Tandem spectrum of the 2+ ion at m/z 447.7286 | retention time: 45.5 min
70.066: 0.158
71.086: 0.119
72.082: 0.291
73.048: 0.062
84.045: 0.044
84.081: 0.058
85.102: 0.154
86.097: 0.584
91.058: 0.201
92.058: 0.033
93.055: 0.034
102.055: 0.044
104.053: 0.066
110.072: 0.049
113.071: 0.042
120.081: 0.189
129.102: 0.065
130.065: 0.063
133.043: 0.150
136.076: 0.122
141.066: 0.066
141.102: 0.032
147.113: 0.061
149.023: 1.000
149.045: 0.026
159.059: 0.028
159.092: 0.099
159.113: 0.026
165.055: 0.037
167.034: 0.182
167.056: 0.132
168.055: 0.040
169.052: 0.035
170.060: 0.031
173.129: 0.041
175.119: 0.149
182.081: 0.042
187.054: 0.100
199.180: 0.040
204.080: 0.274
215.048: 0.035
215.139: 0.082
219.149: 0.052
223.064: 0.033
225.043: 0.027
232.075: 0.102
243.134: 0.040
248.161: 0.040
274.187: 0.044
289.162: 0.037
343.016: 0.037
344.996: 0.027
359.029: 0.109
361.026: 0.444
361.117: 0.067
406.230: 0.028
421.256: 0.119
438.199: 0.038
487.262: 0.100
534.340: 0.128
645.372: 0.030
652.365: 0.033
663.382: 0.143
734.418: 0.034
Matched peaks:
| m/z | ion |
|---|---|
| 175.12 | y1 |
| 274.19 | y2 |
| 421.26 | y3 |
| 534.34 | y4 |
| 663.38 | y5 |
| 734.42 | y6 |
| 232.08 | b2 |
| 361.12 | b3 |
| 645.37 | y5-H2O |
| 133.04 | a1 |
| 204.08 | a2 |
| 72.08 | immonium V |
| 84.05 | immonium E-H2O |
| 86.10 | immonium L/I |
| 102.06 | immonium E |
| 120.08 | immonium F |
Ranking:
- C[Carbamidomethyl]AEIFVR (prob. 99%)
PTMs: carbamidomethylation on C1 | Elemental formula: C39H63N11O11S | Monoisotopic mass: 893.4429 Da | Share of listed intensity explained: 35% | Cleavages seen: 6 of 6 | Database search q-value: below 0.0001 | Protein match: Elongation factor 1-beta (farsb, A0A8C4H412) | Residues: 548-554 | Observed mass: 893.443 Da | Residues whose order the peaks leave open: none

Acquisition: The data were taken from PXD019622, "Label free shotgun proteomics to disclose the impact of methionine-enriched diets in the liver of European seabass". The origin of the sample is Dicentrarchus labrax. Conditions of this sample: material: liver; time: 85 days of feeding. The digesting enzyme was trypsin. Instrument of acquisition: Q Exactive.